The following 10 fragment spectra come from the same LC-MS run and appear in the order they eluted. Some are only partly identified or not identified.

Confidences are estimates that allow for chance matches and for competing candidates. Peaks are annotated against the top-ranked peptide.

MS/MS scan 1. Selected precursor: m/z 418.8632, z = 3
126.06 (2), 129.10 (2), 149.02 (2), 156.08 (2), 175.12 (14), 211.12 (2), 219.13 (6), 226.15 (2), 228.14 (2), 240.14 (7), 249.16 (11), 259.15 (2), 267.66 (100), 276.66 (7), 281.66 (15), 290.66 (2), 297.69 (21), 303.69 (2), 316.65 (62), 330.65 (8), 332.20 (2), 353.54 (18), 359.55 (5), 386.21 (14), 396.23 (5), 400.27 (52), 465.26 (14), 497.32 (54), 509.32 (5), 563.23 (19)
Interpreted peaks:
175.12	y1 +R
400.27	y3 +PK
497.32	y4 +P
249.16	y4(2+)
297.69	y5(2+) +P
228.14	b2 +AR
332.20	y6-H3PO4(2+)
211.12	b2-NH3
396.23	b4-H3PO4
563.23	b5-H3PO4
330.65	b6-H3PO4(2+)
386.21	precursor-H3PO4(3+)
226.15	int(PK)
Peptide: ARS(+79.97)VS(+79.97)PPPKR
Conf.: 99%
Precursor error: -0.4 ppm
Intensity explained: 45%
Observed mass: 1253.568 Da

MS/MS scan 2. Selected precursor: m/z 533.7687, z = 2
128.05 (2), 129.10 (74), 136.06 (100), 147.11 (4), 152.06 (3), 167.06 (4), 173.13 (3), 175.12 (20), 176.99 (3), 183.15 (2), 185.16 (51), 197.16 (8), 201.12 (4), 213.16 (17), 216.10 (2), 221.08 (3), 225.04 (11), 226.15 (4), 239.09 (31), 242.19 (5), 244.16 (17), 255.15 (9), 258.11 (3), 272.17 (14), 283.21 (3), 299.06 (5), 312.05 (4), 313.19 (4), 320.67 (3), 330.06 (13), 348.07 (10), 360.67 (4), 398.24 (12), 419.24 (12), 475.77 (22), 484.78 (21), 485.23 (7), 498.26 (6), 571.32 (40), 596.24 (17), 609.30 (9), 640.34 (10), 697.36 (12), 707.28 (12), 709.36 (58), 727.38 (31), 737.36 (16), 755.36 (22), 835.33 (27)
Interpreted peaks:
175.12	y1 +R
272.17	y2 +P
571.32	y5 +PTT
242.19	b2 +KL
255.15	y2-NH3
640.34	y6-H3PO4
320.67	y6-H3PO4(2+)
727.38	y7-H3PO4
398.24	b4-H3PO4
484.78	precursor-H3PO4(2+)
Peptide: KLSS(+79.97)PTTPR
Conf.: 95%
Precursor error: +0.8 ppm
Intensity explained: 21%
Observed mass: 1065.523 Da

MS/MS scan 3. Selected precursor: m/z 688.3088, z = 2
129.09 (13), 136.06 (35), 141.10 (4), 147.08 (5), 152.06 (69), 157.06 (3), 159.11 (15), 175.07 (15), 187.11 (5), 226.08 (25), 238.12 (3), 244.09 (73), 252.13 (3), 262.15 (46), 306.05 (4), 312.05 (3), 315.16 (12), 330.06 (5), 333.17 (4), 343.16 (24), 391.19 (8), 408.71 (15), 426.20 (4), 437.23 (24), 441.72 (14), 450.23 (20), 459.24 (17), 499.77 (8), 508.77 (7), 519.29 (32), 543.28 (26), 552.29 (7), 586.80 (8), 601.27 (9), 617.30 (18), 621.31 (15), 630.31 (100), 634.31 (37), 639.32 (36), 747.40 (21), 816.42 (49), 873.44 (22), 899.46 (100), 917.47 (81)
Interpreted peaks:
262.15	y2 +SR
391.19	y3 +E
519.29	y4 +K
634.31	y5 +D
747.40	y6 +I
601.27	y10(2+)
175.07	b2 +SS
816.42	y7-H3PO4
408.71	y7-H3PO4(2+)
917.47	y8-H3PO4
459.24	y8-H3PO4(2+)
508.77	y9-H3PO4(2+)
552.29	y10-H3PO4(2+)
157.06	b2-H2O
244.09	b3-H2O
343.16	b4-H2O
147.08	a2
639.32	precursor-H3PO4(2+)
159.11	int(SV-CO)
187.11	int(SV)
Peptide: SSSVTS(+79.97)IDKESR
Conf.: 99%
Precursor error: +0.2 ppm
Intensity explained: 48%
Observed mass: 1374.603 Da

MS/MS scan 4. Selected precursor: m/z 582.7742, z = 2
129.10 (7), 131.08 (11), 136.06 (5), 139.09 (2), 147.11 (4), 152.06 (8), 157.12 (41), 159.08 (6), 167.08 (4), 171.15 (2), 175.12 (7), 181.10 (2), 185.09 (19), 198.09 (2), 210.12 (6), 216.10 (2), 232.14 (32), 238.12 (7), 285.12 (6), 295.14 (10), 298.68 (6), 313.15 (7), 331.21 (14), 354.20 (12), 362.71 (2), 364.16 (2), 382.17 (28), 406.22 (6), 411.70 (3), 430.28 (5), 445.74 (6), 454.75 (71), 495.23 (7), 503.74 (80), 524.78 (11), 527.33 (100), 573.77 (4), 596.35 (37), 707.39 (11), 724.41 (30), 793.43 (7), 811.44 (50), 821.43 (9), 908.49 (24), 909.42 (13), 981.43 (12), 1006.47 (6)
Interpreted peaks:
175.12	y1 +R
232.14	y2 +G
331.21	y3 +V
430.28	y4 +V
527.33	y5 +P
411.70	y7(2+) +QS(+79.97)
909.42	y8 +S
1006.47	y9 +P
503.74	y9(2+)
159.08	b2 +GT
596.35	y6-H3PO4
298.68	y6-H3PO4(2+)
724.41	y7-H3PO4
362.71	y7-H3PO4(2+)
811.44	y8-H3PO4
406.22	y8-H3PO4(2+)
908.49	y9-H3PO4
454.75	y9-H3PO4(2+)
495.23	y9-NH3(2+)
238.12	b3-H2O
131.08	a2
573.77	precursor-H2O(2+)
198.09	int(SQ-H2O)
216.10	int(SQ)
295.14	int(PSQ-H2O)
313.15	int(PSQ)
Peptide: GTPSQS(+79.97)PVVGR
Conf.: 99%
Precursor error: +0.2 ppm
Intensity explained: 73%
Observed mass: 1163.534 Da

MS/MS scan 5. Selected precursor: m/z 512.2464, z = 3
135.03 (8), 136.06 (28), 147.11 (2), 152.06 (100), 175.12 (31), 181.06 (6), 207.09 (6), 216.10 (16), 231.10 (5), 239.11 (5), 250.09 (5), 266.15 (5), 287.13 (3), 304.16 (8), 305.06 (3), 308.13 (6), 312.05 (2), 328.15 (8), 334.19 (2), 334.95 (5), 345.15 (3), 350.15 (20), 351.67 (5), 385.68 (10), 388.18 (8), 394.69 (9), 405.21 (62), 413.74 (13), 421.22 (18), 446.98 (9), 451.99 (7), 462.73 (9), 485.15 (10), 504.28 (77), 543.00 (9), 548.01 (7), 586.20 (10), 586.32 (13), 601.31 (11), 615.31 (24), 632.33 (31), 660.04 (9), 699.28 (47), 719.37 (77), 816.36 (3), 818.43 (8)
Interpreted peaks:
175.12	y1 +R
304.16	y2 +E
405.21	y3 +T
504.28	y4 +V
632.33	y5 +Q
719.37	y6 +S
818.43	y7 +V
816.36	b7
287.13	y2-NH3
388.18	y3-NH3
615.31	y5-NH3
351.67	y6-NH3(2+)
334.19	b3-H2O
421.22	b4-H3PO4
699.28	b6-H2O
350.15	b6-H2O(2+)
216.10	int(SQ)
231.10	int(TE)
239.11	int(TH)
305.06	int(HS(+79.97))
Peptide: ITHS(+79.97)PTVSQVTER
Conf.: 85%
Alternatives: IT(+79.97)HSPTVSQVTER (confidence 10%)
Too few site-determining ions to place the modification firmly.
Precursor error: -1.0 ppm
Intensity explained: 59%
Observed mass: 1533.717 Da

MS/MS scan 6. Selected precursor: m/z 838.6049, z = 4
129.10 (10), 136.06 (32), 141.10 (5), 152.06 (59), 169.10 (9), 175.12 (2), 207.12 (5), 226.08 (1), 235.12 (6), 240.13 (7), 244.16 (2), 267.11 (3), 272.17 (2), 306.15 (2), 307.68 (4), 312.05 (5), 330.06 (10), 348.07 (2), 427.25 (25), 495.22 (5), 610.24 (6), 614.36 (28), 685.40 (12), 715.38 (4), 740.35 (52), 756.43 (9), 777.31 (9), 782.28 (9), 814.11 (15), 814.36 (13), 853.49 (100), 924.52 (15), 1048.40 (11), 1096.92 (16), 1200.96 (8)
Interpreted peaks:
175.12	y1 +R
614.36	y6
307.68	y6(2+)
685.40	y7 +A
756.43	y8 +A
853.49	y9 +P
427.25	y9(2+)
924.52	y10 +A
715.38	y15(2+)
495.22	b4
610.24	b5 +D
1048.40	b19-H3PO4(2+)
1096.92	b20-H3PO4(2+)
1200.96	b22-H3PO4(2+)
814.11	precursor-H3PO4(4+)
141.10	int(AP-CO)
169.10	int(AP)
207.12	int(PH-CO)
235.12	int(PH)
240.13	int(APA)
267.11	int(EH)
306.15	int(APH)
814.36	precursor-H3PO4(4+) M+1
Peptide: IDEHDGDQS(+79.97)NEDDEDKAEAPHAPAAPSALAR
Conf.: 90%
Precursor error: -1.7 ppm
Intensity explained: 62%
Observed mass: 3350.390 Da

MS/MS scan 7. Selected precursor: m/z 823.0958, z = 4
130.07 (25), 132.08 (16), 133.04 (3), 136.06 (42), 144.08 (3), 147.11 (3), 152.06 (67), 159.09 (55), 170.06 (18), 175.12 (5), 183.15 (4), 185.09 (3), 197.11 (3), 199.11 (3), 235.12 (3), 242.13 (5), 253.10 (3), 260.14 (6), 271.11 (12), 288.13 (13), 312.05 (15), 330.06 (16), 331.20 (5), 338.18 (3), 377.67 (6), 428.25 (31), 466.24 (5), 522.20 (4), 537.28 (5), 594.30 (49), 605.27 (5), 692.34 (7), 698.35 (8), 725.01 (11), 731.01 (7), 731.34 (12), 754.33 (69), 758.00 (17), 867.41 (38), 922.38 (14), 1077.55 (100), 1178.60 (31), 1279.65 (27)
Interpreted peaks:
175.12	y1 +R
338.18	y2 +Y
466.24	y3 +Q
537.28	y4 +A
594.30	y5 +G
754.33	y6 +C(+57.02)
377.67	y6(2+)
867.41	y7 +L
1077.55	y9 +PI
1178.60	y10 +T
1279.65	y11 +T
288.13	b2 +WT
922.38	b8-H3PO4
260.14	a2
199.11	int(TP)
133.04	imm. C(cam)
159.09	imm. W
Peptide: WTEGQS(+79.97)NHSTGYESDNHTTPILC(+57.02)GAQYR
Conf.: 40%
Alternatives: WTEGQSNHSTGYES(+79.97)DNHTTPILC(+57.02)GAQYR (confidence 20%); WTEGQSNHS(+79.97)TGYESDNHTTPILC(+57.02)GAQYR (confidence 15%); WTEGQSNHST(+79.97)GYESDNHTTPILC(+57.02)GAQYR (confidence 10%)
Too few site-determining ions to place the modification firmly.
Observed mass: 3288.354 Da

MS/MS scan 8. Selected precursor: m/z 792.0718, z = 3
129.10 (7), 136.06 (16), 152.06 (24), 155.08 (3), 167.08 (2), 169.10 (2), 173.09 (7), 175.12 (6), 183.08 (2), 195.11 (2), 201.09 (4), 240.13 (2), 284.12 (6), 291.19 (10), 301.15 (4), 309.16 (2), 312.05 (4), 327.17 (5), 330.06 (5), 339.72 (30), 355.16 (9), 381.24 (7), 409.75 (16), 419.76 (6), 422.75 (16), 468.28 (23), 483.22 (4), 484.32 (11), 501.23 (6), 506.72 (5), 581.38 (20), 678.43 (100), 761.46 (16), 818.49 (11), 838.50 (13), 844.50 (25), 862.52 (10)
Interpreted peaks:
175.12	y1 +R
484.32	y4 +PLV
581.38	y5 +P
291.19	y5(2+)
678.43	y6 +P
339.72	y6(2+)
201.09	b2 +EA
501.23	b5 +TAQ
761.46	y7-H3PO4
381.24	y7-H3PO4(2+)
862.52	y8-H3PO4
183.08	b2-H2O
284.12	b3-H2O
355.16	b4-H2O
483.22	b5-H2O
173.09	a2
195.11	int(PP)
Peptide: EATAQKPTGSVGSTVTT(+79.97)PPPLVR
Conf.: 85%
Precursor error: -0.2 ppm
Intensity explained: 57%
Observed mass: 2373.194 Da

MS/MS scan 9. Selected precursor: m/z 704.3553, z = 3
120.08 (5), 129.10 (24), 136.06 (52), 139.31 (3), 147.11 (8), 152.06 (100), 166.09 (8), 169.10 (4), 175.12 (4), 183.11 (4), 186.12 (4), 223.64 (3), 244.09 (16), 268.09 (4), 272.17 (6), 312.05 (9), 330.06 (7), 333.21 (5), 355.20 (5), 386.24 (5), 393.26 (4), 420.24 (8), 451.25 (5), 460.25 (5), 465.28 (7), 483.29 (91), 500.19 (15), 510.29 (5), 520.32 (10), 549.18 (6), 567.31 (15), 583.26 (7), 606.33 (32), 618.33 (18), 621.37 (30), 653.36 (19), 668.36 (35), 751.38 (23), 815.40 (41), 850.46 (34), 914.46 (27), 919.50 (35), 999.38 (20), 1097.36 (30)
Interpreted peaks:
147.11	y1 +K
386.24	y4 +PAA
483.29	y5 +P
520.32	b5
621.37	b6 +T
919.50	b9 +PSN
460.25	b9(2+)
129.10	y1-H2O
653.36	y7-H3PO4
451.25	b9-H2O(2+)
Peptide: LGLHVTPSNVDQVS(+79.97)TPPAAK
Conf.: 50%
Alternatives: LGLHVTPSNVDQVST(+79.97)PPAAK (confidence 40%)
Too few site-determining ions to place the modification firmly.
Observed mass: 2110.044 Da

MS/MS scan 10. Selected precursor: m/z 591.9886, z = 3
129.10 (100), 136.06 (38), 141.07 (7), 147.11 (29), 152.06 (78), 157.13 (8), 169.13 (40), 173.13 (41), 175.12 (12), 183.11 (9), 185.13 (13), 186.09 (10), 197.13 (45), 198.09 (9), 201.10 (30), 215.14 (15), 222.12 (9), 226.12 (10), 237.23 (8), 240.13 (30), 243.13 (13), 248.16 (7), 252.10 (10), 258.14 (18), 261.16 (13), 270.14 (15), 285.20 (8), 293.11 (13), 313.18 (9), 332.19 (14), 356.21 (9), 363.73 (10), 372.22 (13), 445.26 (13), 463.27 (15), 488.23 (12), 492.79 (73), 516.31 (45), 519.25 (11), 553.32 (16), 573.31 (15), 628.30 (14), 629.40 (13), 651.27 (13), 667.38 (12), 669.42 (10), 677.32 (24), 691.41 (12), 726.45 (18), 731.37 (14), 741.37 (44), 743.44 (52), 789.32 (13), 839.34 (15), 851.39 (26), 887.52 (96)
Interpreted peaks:
147.11	y1 +K
261.16	y2 +N
332.19	y3 +A
516.31	y5 +AL
629.40	y6 +L
726.45	y7 +P
363.73	y7(2+)
258.14	b2 +KE
667.38	b7
129.10	y1-H2O
240.13	b2-H2O
Peptide: KEPVVGGTLS(+79.97)PLALANK
Conf.: 65%
Alternatives: KEPVVGGT(+79.97)LSPLALANK (confidence 35%)
Too few site-determining ions to place the modification firmly.
Observed mass: 1772.944 Da

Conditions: organism=Homo sapiens. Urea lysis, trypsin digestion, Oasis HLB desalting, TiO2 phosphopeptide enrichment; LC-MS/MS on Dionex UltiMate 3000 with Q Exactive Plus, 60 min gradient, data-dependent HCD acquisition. Recorded for this sample: material: cancer cell line. Proteins were proteolysed with trypsin. The spectra were recorded on Q Exactive Plus.